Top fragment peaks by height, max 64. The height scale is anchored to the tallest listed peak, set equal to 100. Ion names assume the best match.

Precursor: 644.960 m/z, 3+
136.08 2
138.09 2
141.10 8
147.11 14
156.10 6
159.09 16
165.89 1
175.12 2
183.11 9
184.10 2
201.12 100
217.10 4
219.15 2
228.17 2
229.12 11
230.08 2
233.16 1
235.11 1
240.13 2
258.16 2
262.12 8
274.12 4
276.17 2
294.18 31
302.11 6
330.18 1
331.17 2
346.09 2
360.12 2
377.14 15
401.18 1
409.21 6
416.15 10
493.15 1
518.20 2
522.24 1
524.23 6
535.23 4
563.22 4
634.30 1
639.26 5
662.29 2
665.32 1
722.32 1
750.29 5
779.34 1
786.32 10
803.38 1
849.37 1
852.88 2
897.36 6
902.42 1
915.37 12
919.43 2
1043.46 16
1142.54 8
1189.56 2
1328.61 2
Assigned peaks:
147.11 y1
159.09 immonium W
201.12 a2
228.17 VK internal
229.12 b2
230.08 ND internal
262.12 FN internal
274.12 DW-28 internal
276.17 y2-18
294.18 y2
302.11 DW internal
346.09 DDD internal
377.14 FND internal
401.18 DWV internal
409.21 y3
416.15 NDW internal
493.15 FDDD internal
522.24 y8^2
524.23 y4
563.22 FNDW internal
639.26 y5
722.32 y11^2
779.34 y12^2
852.88 y13^2
897.36 y7-18
915.37 y7
1043.46 y8
1142.54 y9
1328.61 y10
Top candidate: DLFNDWVKEFDDDFK (0.99)
Intensity explained: 78%; Cleavages seen: 12 of 14; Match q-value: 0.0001; Source protein: SHSP domain-containing protein (DPMN_013538, A0A9D4S2L9); Location: 21-35; Precursor neutral mass: 1931.858 Da; Order taken from the database: D1-L2, E9-F10

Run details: Source species: Dreissena polymorpha. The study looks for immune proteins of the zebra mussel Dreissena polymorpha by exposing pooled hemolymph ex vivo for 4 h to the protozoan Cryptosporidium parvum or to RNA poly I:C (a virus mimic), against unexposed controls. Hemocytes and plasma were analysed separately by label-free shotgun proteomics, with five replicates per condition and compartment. The sample was digested using trypsin. Acquired on Q Exactive HF.